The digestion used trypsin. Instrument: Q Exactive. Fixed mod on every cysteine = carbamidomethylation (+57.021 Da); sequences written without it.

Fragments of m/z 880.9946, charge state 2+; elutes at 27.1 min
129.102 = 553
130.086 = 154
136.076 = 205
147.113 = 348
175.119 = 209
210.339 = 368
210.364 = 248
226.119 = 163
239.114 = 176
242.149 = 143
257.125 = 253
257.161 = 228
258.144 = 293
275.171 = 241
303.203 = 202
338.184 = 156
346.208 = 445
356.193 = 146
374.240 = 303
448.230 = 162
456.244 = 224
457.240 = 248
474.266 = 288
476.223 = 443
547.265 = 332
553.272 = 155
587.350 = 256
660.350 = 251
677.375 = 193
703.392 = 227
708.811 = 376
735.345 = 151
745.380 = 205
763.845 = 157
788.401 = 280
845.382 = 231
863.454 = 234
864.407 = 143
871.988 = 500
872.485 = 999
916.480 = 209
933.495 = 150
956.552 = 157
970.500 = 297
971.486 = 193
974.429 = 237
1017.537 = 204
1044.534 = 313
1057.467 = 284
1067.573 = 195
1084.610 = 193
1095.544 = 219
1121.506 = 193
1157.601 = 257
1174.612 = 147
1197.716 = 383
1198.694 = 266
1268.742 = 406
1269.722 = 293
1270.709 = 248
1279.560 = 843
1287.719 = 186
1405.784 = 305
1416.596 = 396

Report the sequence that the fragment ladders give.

The neutral mass of the precursor (m/z 880.9946, 2+) is 1759.975 Da.

For the y series, read from the C-terminus and start from water plus a proton (19.018):
y1 147.113: +128.095 = K
y2 275.171: +128.058 = Q
y3 346.208: +71.037 = A
y4 474.266: +128.058 = Q
y5 587.350: +113.084 = L/I
y ion 956.552: +369.202 = unidentified residues
y ion 1084.610: +128.058 = Q
y ion 1268.742: +184.132 = a gap consistent with A + L/I
y ion 1405.784: +137.042 = H
Subtracting the last y ion from MH+: 355.20 = unidentified residues

b series (read from the N-terminus; start 1.007, a proton):
b2 257.125: +256.118 = perhaps Q + Q
b3 356.193: +99.068 = V
b ion 677.375: +321.182 = unidentified residues
b ion 933.495: +256.120 = perhaps Q + Q
b ion 1287.719: +354.224 = unidentified residues

The complement of y 956.552 lies 128.06 from b 933.495: Q
The complement of y 587.350 lies 241.14 from b 933.495: a gap consistent with L/I + Q

Together the steps give {256.118}VH{184.132}QQ{241.14}LQAQK, with each open stretch written as its mass. Mass does not tell L from I, so L stands for either.

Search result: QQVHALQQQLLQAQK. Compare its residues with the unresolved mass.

256.118: QQ, 256.117 by calculation
184.132: AL, 184.121 by calculation
241.14: QL, 241.143 by calculation
Whole peptide: calculated 1759.969 Da, measured 1759.975.

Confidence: 99%
Peak assignments: y_1-H2O at 129.102, y_1-NH3 at 130.086, y_1 at 147.113, b_2-H2O at 239.114, int. LQ at 242.149, b_2 at 257.125, y_2-H2O at 257.161, y_2-NH3 at 258.144, y_2 at 275.171, b_3-H2O at 338.184, y_3 at 346.208, b_3 at 356.193, y_4-NH3 at 457.240, y_4 at 474.266, b_4-NH3 at 476.223, b_5-NH3 at 547.265, y_5 at 587.350, b_6-NH3 at 660.350, b_6 at 677.375, y_12++ at 703.392, b_7-NH3 at 788.401, precursor-H2O++ at 871.988, precursor-NH3++ at 872.485, b_8 at 933.495, y_8 at 956.552, b_9-NH3 at 1044.534, y_9-NH3 at 1067.573, y_9 at 1084.610, b_10-NH3 at 1157.601, y_11 at 1268.742, b_11-H2O at 1269.722, b_11 at 1287.719, y_12 at 1405.784